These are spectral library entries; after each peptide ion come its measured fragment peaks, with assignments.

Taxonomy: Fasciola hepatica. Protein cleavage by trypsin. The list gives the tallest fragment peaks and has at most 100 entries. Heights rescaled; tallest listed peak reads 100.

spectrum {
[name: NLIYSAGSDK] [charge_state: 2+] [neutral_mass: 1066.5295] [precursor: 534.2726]
136.081 2
183.114 3
200.138 25 <a2>
227.175 2 <int LI>
228.133 25 <b2>
229.112 1
282.187 2
313.233 2
341.219 26 <b3>
341.235 3
342.210 1
342.231 1
349.169 2 <y3>
406.195 6 <y4>
420.708 3 <y8++>
459.218 1 <y5-H2O>
477.227 8 <y5>
477.248 5 <y9++>
482.247 2
482.729 2
487.263 1 <b4-NH3>
505.280 1
525.273 3 <p-H2O++>
525.766 5 <p-NH3++>
546.250 2 <y6-H2O>
564.256 4 <y6>
564.270 18
616.258 2
640.987 1
675.305 1
692.303 1
693.360 4
694.312 2
709.324 4 <y7-H2O>
727.303 19
727.318 76
727.333 33 <y7>
727.346 36
727.360 9
791.342 1
822.403 2 <y8-H2O>
840.381 10
840.416 100 <y8>
840.458 2
841.448 7
953.502 2 <y9>
963.463 11
963.490 2
964.482 4
1021.445 1
1031.500 1
1067.548 22
1582.793 2
}
ID confidence: very strong

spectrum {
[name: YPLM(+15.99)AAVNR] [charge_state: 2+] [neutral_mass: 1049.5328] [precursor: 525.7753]
129.104 10
136.079 5
147.107 5
241.056 7
258.088 5
275.094 5
299.127 5
374.138 8
438.211 7
443.811 22
459.268 12 <y4>
494.276 7
517.221 8
520.227 8
530.301 10 <y5>
575.284 7
613.339 20 <y6-CH4SO>
662.314 10
677.344 23 <y6>
697.295 10
721.319 5
726.469 5
727.439 7
738.331 7
742.349 5
775.375 10
790.429 17 <y7>
823.404 5
858.378 6
887.469 17 <y8>
887.490 7
909.380 5
980.488 5
1050.513 55
1050.550 100
1083.460 6
1231.586 7
1437.715 5
}
ID confidence: very strong

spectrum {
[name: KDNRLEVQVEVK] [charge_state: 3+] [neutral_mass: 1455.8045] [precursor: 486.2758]
129.102 10 <y1-H2O>
130.084 5
136.076 6
147.115 6 <y1>
228.167 5
246.177 40 <y2>
267.100 5
335.703 10
366.044 14
423.205 9
480.621 17
482.243 8
483.750 17 <b8-NH3++>
494.241 11
542.301 8
602.354 10 <y5>
664.877 13
669.383 12
670.379 19
721.355 6
727.357 11
728.327 7
729.357 6
739.367 8 <b6-NH3>
756.409 5 <b6>
757.393 4
783.469 6
784.491 6
787.419 4
827.457 7
838.456 13 <b7-NH3>
854.470 6
855.446 29
921.470 5
954.507 6
966.494 11 <b8-NH3>
969.505 4
972.518 4
983.496 4
983.522 16 <b8>
1055.523 7
1065.592 10
1066.574 4
1082.594 24 <b9>
1083.562 8
1084.536 5
1194.647 8
1211.627 37 <b10>
1213.683 29 <y10>
1311.700 8 <y11-NH3>
1328.711 60 <y11>
1439.789 100
}
ID confidence: very strong

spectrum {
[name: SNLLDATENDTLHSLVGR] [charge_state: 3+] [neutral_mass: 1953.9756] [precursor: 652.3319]
136.078 6
202.088 39
221.124 6
229.116 6
256.157 9
270.148 9
287.173 6 <a3>
297.151 9 <b3-H2O>
298.139 10 <b3-NH3>
315.168 79 <b3>
331.209 11 <y3>
383.223 24
428.257 24 <b4>
433.164 9
444.298 16 <y4>
511.235 14
531.320 23 <y5>
532.341 9
543.266 12
646.659 11 <p-NH3+++>
668.372 42 <y6>
706.865 30 <y13++>
707.352 12
755.873 11 <y14-NH3++>
764.373 88 <y14++>
764.400 28
764.863 35
764.889 47
781.454 15 <y7>
820.900 45
820.923 32 <y15++>
820.946 15
821.421 74
855.353 11
877.469 18 <y16++>
901.524 15
943.522 6
944.499 9
997.529 7 <y9>
998.536 11
1111.591 18 <y10>
1135.359 11
1196.677 6
1198.555 6
1240.646 11 <y11>
1323.714 6
1341.671 42 <y12>
1352.612 6
1650.793 20
1954.996 100 <p>
}
ID confidence: very strong

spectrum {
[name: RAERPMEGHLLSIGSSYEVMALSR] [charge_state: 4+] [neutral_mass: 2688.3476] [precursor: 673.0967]
110.072 8 <imm H>
121.066 11
129.105 8
136.072 12
155.120 14
175.121 13 <y1>
200.146 12
201.130 17
221.128 10
228.134 10
262.153 12 <y2>
293.113 12 <int YE>
300.128 8
346.180 10
375.235 20 <y3>
381.185 10
388.194 8
393.217 10
446.259 22
446.274 22 <y4>
446.291 17
453.905 12
459.912 26 <b12+++>
488.262 10
495.302 12
532.763 30 <b9++>
533.250 12
577.296 38
577.323 100 <y5>
589.296 13 <b10++>
609.256 12
612.257 13
613.235 21
632.343 14
646.341 17
676.352 14
676.382 67 <y6>
676.404 14
680.354 29 <b12-H2O++>
735.378 20
736.383 36
745.894 10 <b13++>
774.403 10 <b14++>
775.407 10
805.402 39
805.434 91 <y7>
821.432 28
821.747 21
822.091 18
846.429 16
848.467 13
849.424 13
849.469 31
852.457 21 <b16-H2O++>
859.429 18
861.448 15 <b16++>
861.938 15
927.454 11 <b8>
928.971 19
929.451 12
950.491 10 <y8-H2O>
968.419 19
968.491 22 <y8>
969.456 13
969.513 20
993.459 10
998.492 11 <b18-H2O++>
1007.985 22
1037.514 12 <y9-H2O>
1055.489 13
1055.538 29 <y9>
1056.423 12
1057.554 24
1058.621 11
1142.559 22 <y10>
1143.526 8
1153.533 8
1163.557 8
1181.537 10
1199.582 49 <y11>
1199.638 10
1201.572 12
1290.671 47 <b11>
1345.755 21
1349.668 5
1360.697 15 <b12-NH3>
1377.702 33 <b12>
1399.667 6 <y13>
1405.709 7
1452.705 11
1462.784 14
1472.764 11 <b13-H2O>
1563.780 5
2219.150 15
}
ID confidence: very strong